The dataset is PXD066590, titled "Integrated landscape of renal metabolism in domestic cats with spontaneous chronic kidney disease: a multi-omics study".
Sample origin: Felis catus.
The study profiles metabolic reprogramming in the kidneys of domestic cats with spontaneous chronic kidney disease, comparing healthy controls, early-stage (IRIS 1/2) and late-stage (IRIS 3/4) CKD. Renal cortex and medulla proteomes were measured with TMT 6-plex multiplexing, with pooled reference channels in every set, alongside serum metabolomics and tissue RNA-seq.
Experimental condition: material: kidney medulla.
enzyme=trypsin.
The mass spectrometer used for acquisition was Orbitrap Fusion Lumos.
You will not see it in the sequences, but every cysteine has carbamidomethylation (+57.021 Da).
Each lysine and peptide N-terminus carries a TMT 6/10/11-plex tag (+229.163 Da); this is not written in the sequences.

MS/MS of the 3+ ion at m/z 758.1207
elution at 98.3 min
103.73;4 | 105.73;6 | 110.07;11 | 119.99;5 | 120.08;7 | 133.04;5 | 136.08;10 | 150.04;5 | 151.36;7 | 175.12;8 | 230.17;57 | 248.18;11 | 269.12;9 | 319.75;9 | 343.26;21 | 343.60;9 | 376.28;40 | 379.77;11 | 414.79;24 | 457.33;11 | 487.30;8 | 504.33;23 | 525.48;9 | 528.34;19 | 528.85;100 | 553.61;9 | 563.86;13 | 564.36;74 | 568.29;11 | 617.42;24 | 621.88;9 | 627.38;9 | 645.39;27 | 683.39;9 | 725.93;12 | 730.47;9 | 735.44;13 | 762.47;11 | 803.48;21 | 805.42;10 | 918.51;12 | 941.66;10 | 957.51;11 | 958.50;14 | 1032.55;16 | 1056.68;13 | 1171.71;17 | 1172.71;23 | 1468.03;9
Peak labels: 376.28 is y1, 504.33 is y2, 617.42 is y3, 803.48 is y5, 918.51 is y6, 1032.55 is y7, 414.79 is b4 2+, 941.66 is b5, 1056.68 is b6, 528.85 is b6 2+, 564.36 is b7 2+, 735.44 is b10 2+, 487.30 is y2-NH3, 230.17 is cleaved tag
Proposed sequence: KVAAIDALNDGELQK
Assignment confidence: 0.99
Monoisotopic mass: 2271.3407 Da
Precursor error: -0.2 ppm